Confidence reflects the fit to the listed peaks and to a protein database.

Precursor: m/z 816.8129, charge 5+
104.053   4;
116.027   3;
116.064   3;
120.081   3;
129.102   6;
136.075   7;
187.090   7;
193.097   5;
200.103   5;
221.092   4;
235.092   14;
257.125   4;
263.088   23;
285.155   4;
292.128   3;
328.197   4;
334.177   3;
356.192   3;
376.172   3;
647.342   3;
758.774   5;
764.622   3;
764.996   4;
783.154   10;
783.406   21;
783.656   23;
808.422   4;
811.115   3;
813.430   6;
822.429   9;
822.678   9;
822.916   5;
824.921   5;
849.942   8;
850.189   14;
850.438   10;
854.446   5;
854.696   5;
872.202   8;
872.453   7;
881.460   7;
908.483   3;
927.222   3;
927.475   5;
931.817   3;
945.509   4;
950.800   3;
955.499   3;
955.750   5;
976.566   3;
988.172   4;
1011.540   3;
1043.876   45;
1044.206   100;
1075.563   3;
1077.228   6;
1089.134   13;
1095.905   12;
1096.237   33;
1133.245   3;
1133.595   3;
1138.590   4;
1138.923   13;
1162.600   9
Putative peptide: MMIGYAQGVPAIVERVDAACDKLGLPRDNAFMNSTLGR
Conf.: tentative
Interpreted peaks: 647.342 = y6, 824.921 = y15^2, 881.460 = y16^2, 945.509 = y17^2, 1043.876 = y29^3, 1095.905 = y31^3, 1138.590 = y32^3, 263.088 = b2, 376.172 = b3, 328.197 = y3-17, 872.453 = y16-18^2, 849.942 = b16-17^2, 235.092 = a2, 257.125 = int AQG, 285.155 = int QGV, 292.128 = int GYA, 334.177 = int IGY, 356.192 = int AQGV, 104.053 = imm. M, 120.081 = imm. F, 136.075 = imm. Y, 850.438 = b16-17^2 13C, 1044.206 = y29^3 13C, 1096.237 = y31^3 13C, 1138.923 = y32^3 13C

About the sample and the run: Sample source (organism): Akkermansia muciniphila ATCC BAA-835. The sample: strain: MucT (ATCC BAA-835); material: cells; medium: basal medium; treatment: vehicle control; time: 21 h. Proteolysis: trypsin. How were the spectra acquired? On Orbitrap Exploris 480, using HCD.